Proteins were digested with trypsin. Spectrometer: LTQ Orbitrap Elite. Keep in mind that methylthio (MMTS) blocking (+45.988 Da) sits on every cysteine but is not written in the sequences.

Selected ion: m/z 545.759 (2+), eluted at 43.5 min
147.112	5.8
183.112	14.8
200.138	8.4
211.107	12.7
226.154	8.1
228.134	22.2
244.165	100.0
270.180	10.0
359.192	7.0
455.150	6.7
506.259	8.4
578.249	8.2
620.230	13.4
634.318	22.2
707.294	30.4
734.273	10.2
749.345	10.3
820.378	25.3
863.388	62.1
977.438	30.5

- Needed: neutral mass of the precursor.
  1089.503 Da, found by subtracting 1.00728 from the m/z and multiplying the difference by 2.

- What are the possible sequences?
  LNGGDGAFDPK (90%)

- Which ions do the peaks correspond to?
  y1 (147.112), a2 (200.138), b2-17 (211.107), y2-18 (226.154), b2 (228.134), y2 (244.165), y3 (359.192), y4 (506.259), y6 (634.318), y7 (749.345), y9 (863.388), y10 (977.438)